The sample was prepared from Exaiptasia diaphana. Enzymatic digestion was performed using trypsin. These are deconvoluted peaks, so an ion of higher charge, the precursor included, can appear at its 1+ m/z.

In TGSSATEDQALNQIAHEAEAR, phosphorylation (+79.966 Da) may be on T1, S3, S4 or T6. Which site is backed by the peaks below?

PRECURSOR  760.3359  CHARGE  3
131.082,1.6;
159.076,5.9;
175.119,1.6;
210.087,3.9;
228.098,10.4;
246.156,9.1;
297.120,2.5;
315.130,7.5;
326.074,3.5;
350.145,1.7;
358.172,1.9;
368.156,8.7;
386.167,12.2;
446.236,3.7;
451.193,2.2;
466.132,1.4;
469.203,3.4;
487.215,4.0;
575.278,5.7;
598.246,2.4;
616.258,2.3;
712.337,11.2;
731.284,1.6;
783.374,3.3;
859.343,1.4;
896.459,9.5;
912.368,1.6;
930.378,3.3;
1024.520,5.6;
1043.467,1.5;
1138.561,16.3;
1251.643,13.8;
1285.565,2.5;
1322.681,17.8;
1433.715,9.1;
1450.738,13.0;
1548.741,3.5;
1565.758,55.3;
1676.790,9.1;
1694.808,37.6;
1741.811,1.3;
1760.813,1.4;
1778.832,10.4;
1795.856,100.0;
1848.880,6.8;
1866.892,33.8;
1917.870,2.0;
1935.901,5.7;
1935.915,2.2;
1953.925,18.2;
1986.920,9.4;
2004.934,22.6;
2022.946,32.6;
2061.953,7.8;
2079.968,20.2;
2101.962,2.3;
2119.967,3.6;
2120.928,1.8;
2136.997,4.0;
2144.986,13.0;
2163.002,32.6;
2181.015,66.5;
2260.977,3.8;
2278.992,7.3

Site assignment: S3 (TGS[Phospho]SATEDQALNQIAHEAEAR). A fit to b3 at 326.074 and y18 at 1953.925 is obtained with S3 and not with S4. Take b2 at 159.076 and y19 at 2120.928: this evidence fits S3 and not T1. y16 at 1795.856, y17 at 1866.892 and y18 at 1953.925 can be matched with the modification on S3, but not with it on T6.

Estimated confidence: 95%
Labelled peaks: {"a2": 131.082, "b2": 159.076, "y1": 175.119, "b3-H3PO4": 228.098, "y2": 246.156, "b4-H3PO4": 315.130, "b3": 326.074, "y3-NH3": 358.172, "b5-H3PO4": 386.167, "y4": 446.236, "b5-H2O": 466.132, "b6-H3PO4": 487.215, "y5": 575.278, "b7-H3PO4": 616.258, "y6": 712.337, "b8-H3PO4": 731.284, "y7": 783.374, "b9-H3PO4": 859.343, "y8": 896.459, "b10-H3PO4": 930.378, "y9": 1024.520, "b11-H3PO4": 1043.467, "y10": 1138.561, "y11": 1251.643, "b13-H3PO4": 1285.565, "y12": 1322.681, "y13-NH3": 1433.715, "y13": 1450.738, "y14-NH3": 1548.741, "y14": 1565.758, "y15-H2O": 1676.790, "y15": 1694.808, "y16-NH3": 1778.832, "y16": 1795.856, "y17-H2O": 1848.880, "y17": 1866.892, "y18-H2O": 1935.915, "y18": 1953.925, "y19-H3PO4": 2022.946, "y20-H3PO4": 2079.968, "y19": 2120.928, "precursor": 2278.992}